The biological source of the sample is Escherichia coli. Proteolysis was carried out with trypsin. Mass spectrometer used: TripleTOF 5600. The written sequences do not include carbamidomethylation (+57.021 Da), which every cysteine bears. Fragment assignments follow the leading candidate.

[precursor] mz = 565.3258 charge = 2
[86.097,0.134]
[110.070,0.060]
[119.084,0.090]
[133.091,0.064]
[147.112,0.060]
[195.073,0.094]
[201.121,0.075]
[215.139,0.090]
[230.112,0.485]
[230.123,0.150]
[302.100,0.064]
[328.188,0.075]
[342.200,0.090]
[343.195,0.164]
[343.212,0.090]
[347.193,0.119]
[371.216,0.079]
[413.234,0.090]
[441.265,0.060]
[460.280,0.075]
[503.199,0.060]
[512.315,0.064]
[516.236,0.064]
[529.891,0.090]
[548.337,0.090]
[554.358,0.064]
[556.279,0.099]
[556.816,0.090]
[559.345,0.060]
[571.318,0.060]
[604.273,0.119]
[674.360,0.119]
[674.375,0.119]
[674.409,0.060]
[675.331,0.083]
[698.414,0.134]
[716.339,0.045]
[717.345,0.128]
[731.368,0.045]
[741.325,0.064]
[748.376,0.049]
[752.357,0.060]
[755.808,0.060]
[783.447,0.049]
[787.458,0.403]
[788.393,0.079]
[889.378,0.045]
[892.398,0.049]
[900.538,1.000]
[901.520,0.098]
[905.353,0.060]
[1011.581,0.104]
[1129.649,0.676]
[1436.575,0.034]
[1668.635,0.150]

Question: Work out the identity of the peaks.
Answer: y1+ +K 147.112; y3+ +AE 347.193; y4+ +I 460.280; y5+ +V 559.345; y6+ +D 674.375; y7+ +I 787.458; y8+ +L 900.538; b2+ +TQ 230.112; b3+ +L 343.195; b5+ +ID 571.318; b7+ +VI 783.447; y9-NH3+ 1011.581; prec-NH3++ 556.816; prec+ 1129.649; internal IDV 328.188; internal LID 342.200; immonium L/I 86.097

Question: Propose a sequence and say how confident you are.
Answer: TQLIDVIAEK
Certainty: 99%

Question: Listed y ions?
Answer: y1, y3, y4, y5, y6, y7 and y8.